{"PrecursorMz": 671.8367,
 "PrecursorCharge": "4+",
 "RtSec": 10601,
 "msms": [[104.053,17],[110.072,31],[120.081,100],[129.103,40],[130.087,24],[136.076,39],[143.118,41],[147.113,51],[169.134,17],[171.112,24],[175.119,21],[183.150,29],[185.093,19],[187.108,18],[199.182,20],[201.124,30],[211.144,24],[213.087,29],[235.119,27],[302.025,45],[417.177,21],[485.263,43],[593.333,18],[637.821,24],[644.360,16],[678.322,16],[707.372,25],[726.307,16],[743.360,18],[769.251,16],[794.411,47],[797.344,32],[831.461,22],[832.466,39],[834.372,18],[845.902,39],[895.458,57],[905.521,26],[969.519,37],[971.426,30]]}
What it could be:
* DPFGPPDAPDKPIVEDVTSNSM[+15.9949]LVK, probability 90%
Chemical formula: C118H186N28O41S
Theoretical neutral mass: 2683.3051 Da
Mass error: +4.7 ppm
Bond coverage: 10 of 24
Measured neutral mass: 2683.318 Da
Ions assigned: {"147.113": "y1 +K", "593.333": "y5", "707.372": "y6 +N", "794.411": "y7 +S", "895.458": "y8 +T", "213.087": "b2 +DP", "417.177": "b4 +FG", "726.307": "b7 +PPD", "797.344": "b8 +A", "845.902": "b16^2", "129.103": "y1-H2O", "130.087": "y1-NH3", "831.461": "y8-CH4SO", "185.093": "a2", "183.150": "int(PI-CO)", "201.124": "int(VT)", "211.144": "int(PI)", "104.053": "M immonium", "120.081": "F immonium"}

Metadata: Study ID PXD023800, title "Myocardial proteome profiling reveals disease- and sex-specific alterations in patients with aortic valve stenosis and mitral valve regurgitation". The sample under study is from Homo sapiens. Recorded for this sample: run type: pooled QC; method: Q Exactive HF-X, label-free data-dependent acquisition, unfractionated. For digestion, trypsin was used. For these spectra the fragmentation method was HCD.